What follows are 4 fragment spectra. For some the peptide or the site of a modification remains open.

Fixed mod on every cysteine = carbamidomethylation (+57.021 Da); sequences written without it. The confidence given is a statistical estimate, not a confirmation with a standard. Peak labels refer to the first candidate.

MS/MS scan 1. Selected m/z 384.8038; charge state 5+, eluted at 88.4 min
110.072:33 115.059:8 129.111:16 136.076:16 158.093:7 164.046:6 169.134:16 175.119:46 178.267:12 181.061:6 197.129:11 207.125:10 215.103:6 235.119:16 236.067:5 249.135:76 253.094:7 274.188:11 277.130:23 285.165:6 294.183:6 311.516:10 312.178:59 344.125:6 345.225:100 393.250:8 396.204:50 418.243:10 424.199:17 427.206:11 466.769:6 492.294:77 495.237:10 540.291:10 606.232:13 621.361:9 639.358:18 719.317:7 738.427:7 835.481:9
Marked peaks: 175.119 [y1 +R], 312.178 [y2 +H], 427.206 [y3 +D], 540.291 [y4 +L], 639.358 [y5 +V], 738.427 [y6 +V], 835.481 [y7 +P], 418.243 [y7(2+)], 466.769 [y8(2+) +P], 311.516 [y8(3+)], 158.093 [y1-17], 294.183 [internal PPV], 393.250 [internal PPVV], 621.361 [internal PPVVLD], 110.072 [imm H], 136.076 [imm Y]
Proposed sequence: ENYPHLPHPPVVLDHR
P(correct): 99%
Modified residues: none
Explained intensity: 34%
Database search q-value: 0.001
Residues the ladder does not order: E1-H8

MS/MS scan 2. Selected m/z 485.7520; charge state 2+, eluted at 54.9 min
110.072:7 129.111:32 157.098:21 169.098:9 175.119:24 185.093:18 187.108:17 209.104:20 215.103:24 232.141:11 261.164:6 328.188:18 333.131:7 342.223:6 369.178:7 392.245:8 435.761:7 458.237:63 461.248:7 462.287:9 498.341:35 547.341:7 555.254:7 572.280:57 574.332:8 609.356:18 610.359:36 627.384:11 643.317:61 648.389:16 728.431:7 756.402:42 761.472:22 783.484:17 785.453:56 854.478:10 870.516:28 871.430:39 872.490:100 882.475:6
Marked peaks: 175.119 [y1 +R], 232.141 [y2 +G], 458.237 [y4 +PE], 572.280 [y5 +N], 643.317 [y6 +A], 756.402 [y7 +L], 871.430 [y8 +D], 215.103 [b2 +VD], 328.188 [b3 +L], 555.254 [y5-17], 187.108 [a2]
Proposed sequence: VDLANPEGR
P(correct): 55%
Could also be: VDIANPEGR (40%)

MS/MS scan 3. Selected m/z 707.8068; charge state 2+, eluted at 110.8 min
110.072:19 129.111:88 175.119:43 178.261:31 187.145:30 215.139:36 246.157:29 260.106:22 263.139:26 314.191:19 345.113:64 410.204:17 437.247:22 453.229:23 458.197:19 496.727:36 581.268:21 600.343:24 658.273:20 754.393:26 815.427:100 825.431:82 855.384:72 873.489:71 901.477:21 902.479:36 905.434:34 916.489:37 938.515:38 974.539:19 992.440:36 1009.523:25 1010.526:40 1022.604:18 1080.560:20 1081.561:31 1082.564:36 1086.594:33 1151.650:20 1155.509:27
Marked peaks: 175.119 [y1 +R], 453.229 [y3 +MF], 855.384 [y7], 992.440 [y8 +H], 496.727 [y8(2+)], 1155.509 [y9 +Y], 658.273 [y10(2+) +C], 260.106 [b2 +VC], 110.072 [imm H]
Proposed sequence: VCYHGVMDMFR
P(correct): 99%
Modified residues: only the fixed ones
Explained intensity: 21%
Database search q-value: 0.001
Residues the ladder does not order: G5-D8, M9-F10

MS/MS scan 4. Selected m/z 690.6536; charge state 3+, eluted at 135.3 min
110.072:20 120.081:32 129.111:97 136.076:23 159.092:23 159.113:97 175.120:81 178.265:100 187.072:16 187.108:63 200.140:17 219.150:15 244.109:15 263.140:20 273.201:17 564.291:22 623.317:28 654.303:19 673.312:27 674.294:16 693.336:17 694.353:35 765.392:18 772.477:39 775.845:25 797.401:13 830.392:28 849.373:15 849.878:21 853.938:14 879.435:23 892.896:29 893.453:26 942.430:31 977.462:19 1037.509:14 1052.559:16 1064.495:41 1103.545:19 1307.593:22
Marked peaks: 175.120 [y1 +R], 564.291 [y5], 693.336 [y6 +E], 830.392 [y7 +H], 977.462 [y8 +F], 1064.495 [y9 +S], 1307.593 [y11 +GW], 654.303 [y11(2+)], 775.845 [y13(2+) +NE], 849.373 [y14(2+) +F], 892.896 [y15(2+) +S], 942.430 [y16(2+) +V], 187.108 [b2 +SV], 159.113 [a2], 187.072 [internal EG], 244.109 [internal GW], 110.072 [imm H], 120.081 [imm F], 159.092 [imm W], 849.878 [y14(2+) 13C]
Proposed sequence: SVVSFNEGWSFHEGFGQR
P(correct): 99%
Modified residues: none
Explained intensity: 52%
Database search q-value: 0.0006
Residues the ladder does not order: S1-V2, N6-E7, G8-W9, G14-Q17

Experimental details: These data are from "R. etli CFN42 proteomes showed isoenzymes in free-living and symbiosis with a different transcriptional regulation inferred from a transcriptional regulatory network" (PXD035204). Source organism: Rhizobium etli CFN 42. Conditions of this sample: strain: CFN42; material: free-living cells; setting: free-living culture; time: 6 h growth; medium: minimal medium with ammonium chloride and succinate. Digested with trypsin. Acquisition: HCD on LTQ.